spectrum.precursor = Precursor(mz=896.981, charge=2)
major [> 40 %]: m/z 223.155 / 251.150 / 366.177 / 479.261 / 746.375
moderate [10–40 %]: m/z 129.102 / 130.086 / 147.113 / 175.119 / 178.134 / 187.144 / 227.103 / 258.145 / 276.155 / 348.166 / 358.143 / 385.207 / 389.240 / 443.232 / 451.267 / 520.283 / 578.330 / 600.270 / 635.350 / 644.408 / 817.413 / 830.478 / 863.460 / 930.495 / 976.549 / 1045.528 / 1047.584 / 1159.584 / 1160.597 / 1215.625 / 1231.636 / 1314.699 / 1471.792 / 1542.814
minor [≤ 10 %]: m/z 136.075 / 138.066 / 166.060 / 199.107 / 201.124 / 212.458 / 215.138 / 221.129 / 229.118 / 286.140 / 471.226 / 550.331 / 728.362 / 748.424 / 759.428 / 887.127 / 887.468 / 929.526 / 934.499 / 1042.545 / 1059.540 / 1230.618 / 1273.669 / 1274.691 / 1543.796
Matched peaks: 147.113 y1 +K; 276.155 y2 +E; 389.240 y3 +L; 520.283 y4 +M; 746.375 y6 +PE; 817.413 y7 +A; 930.495 y8 +L; 1045.528 y9 +D; 1215.625 y11 +GI; 1314.699 y12 +V; 1542.814 y14 +DI; 251.150 b2 +HL; 366.177 b3 +D; 479.261 b4 +I; 578.330 b5 +V; 635.350 b6 +G; 863.460 b8 +ID; 976.549 b9 +L; 1047.584 b10 +A; 1273.669 b12 +PE; 129.102 y1-H2O; 130.086 y1-NH3; 258.145 y2-H2O; 728.362 y6-H2O; 348.166 b3-H2O; 223.155 a2; 451.267 a4; 550.331 a5; 199.107 int PE-CO; 201.124 int LD-CO; 227.103 int PE; 229.118 int LD; 286.140 int GID; 358.143 int PEM; 385.207 int DIVG; 471.226 int PEML; 600.270 int PEMLE
Leading candidate: HLDIVGIDLAPEMLEK
Certainty: 0.99
Also possible: nothing close
Modified residues: none; Formula: C80H133N19O25S; Monoisotopic mass: 1791.9441 Da; Bond coverage: 13 of 15; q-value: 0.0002; Protein match: Phosphatidylethanolamine N-methyltransferase (HYPDE_36058, N0B774); Residues: 93-108; Measured neutral mass: 1791.947 Da

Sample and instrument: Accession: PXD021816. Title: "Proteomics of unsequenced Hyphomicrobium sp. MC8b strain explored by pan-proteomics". Biological source: Hyphomicrobium sp. MC8b. Sample conditions: strain: MC8b; material: cells; medium: mineral minimal medium; time: exponential phase; genome: PRJEB40967. Cleavage enzyme: trypsin. Instrument used: Q Exactive HF.